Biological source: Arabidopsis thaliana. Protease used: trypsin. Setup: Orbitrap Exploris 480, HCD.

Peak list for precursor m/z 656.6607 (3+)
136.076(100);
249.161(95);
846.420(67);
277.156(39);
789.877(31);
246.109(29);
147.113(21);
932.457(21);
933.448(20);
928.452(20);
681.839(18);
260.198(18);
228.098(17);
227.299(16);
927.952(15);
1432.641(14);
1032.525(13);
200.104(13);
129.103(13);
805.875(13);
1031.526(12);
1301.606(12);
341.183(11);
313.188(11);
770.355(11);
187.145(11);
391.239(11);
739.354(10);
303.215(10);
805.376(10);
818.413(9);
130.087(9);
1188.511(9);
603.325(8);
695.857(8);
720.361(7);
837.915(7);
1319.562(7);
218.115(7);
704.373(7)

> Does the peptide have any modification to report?
No.

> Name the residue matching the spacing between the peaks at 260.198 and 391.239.
The gap amounts to 131.041; the matching residue is methionine (M) at residue mass 131.040.

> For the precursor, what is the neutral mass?
Neutral mass = 3 × (m/z − 1.00728) = 1966.960 Da.

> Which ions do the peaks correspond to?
{"immonium Y": 136.076, "a2": 249.161, "y15^2": 846.420, "b2": 277.156, "y14^2": 789.877, "y1": 147.113, "y16^2+i": 928.452, "y12^2": 681.839, "y2": 260.198, "y16^2": 927.952, "y1-H2O": 129.103, "y3": 391.239, "y13^2": 739.354, "y1-NH3": 130.087, "y6": 720.361, "y15-NH3^2": 837.915}

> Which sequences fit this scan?
LYLTDDRGNSIEAEMLK (99%)

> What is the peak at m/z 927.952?
m/z 927.952 represents y16^2, namely the last 16 residues (YLTDDRGNSIEAEMLK), charge 2+.

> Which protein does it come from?
Ubiquitin carboxyl-terminal hydrolase 8 (UBP8, Q9C585), residues 659 to 675 (not unique: other genes encoding it, 3).

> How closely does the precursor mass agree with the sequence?
Theoretical m/z 656.6629; mass error -3.4 ppm.